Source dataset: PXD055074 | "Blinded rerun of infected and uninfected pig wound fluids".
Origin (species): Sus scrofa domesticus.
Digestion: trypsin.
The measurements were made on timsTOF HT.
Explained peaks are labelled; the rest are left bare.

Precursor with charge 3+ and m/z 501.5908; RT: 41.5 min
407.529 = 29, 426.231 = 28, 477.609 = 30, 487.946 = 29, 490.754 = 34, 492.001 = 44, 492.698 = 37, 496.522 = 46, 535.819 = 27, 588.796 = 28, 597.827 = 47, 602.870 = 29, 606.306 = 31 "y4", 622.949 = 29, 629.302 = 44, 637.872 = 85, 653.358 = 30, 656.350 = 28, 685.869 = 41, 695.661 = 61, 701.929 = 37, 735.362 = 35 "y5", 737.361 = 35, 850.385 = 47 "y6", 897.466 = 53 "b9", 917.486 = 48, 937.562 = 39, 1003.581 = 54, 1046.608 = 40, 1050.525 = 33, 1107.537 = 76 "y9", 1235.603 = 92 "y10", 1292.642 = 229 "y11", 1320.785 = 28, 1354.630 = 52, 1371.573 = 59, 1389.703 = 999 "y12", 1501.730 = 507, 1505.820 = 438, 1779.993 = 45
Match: LPGKGSLDEFFHR (prob. 0.98)
Modified residues: none
Monoisotopic mass: 1501.7678 Da
Intensity explained: 42%
Observed mass: 1501.751 Da